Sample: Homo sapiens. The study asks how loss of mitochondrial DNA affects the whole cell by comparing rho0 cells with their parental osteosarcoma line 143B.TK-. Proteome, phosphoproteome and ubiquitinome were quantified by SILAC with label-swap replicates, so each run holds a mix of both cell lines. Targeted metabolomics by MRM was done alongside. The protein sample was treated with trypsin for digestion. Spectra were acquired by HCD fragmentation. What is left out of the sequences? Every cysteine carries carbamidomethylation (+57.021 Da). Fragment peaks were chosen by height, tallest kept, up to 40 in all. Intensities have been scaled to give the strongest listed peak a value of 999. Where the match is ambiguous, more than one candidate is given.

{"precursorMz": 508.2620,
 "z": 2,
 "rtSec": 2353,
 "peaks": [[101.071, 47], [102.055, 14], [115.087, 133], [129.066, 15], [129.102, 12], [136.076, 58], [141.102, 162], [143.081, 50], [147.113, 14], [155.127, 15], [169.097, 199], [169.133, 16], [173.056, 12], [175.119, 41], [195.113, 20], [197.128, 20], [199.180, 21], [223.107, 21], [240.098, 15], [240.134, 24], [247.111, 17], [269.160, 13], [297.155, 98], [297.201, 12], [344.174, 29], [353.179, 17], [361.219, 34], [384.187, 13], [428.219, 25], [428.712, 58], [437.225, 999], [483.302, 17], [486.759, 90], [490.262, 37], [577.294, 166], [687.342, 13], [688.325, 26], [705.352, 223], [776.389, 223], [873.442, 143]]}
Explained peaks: y1 175.119 | y3 361.219 | y4 490.262 | y5 577.294 | y6 705.352 | y6++ 353.179 | y7 776.389 | y8 873.442 | y8++ 437.225 | b1 143.081 | b2 240.134 | y6-H2O 687.342 | y6-NH3 688.325 | y6-H2O++ 344.174 | y8-H2O++ 428.219 | y8-NH3++ 428.712 | a1 115.087 | int PA-CO 141.102 | int PA 169.097 | int PAQ 297.155 | int PAQS 384.187 | Imm-Q 101.071 | Imm-E 102.055
Leading candidate: (+43.01)-VPAQSESVR
Probability: 0.99
Next best: nothing close
Formula: C41H70N14O16; Calculated mass: 1014.5094 Da; Matched intensity: 88%; Protein: Vasodilator-stimulated phosphoprotein (VASP, P50552); Order not shown by the fragments: S7-V8